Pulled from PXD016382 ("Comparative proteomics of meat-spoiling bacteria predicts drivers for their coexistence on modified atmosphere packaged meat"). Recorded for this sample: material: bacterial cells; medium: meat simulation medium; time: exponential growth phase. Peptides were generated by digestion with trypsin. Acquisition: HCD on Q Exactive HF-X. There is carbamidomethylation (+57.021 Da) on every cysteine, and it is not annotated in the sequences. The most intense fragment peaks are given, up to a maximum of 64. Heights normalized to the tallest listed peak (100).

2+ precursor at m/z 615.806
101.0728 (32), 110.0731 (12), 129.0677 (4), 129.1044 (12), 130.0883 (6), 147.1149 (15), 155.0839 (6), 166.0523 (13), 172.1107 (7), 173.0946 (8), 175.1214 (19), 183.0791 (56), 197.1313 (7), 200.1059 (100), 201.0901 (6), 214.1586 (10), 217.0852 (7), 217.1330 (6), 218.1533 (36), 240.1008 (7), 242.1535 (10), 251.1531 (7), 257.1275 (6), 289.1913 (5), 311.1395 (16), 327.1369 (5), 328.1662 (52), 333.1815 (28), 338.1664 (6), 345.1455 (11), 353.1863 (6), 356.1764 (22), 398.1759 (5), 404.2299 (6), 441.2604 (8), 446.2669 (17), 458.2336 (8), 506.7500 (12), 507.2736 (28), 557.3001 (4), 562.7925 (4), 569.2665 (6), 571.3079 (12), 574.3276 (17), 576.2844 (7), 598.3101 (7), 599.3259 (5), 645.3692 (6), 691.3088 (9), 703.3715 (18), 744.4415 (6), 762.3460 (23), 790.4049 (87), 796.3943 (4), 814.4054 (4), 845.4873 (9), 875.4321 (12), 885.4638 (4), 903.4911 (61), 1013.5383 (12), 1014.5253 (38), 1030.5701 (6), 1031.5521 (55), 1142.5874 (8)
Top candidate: AFHLAN(+0.98)GDTQR
P(correct): 98%
Modified residues: deamidation on N6
Explained intensity: 20%
Backbone bonds with an ion: 7 of 10
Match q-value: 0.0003
Source protein: Probable glycine dehydrogenase (decarboxylating) subunit 2 (gcvPB, A0A2X0QD22)
Location: 153-163
Residues the ladder does not order: A1-F2, G7-D8, T9-Q10
Identified fragments: y1 (175.1214); y3 (404.2299); y5 (576.2844); y6 (691.3088); y7 (762.3460); y8 (875.4321); y9²⁺ (506.7500); b3 (356.1764); b6²⁺ (328.1662); b3-H2O (338.1664); imm. Q (101.0728); imm. H (110.0731)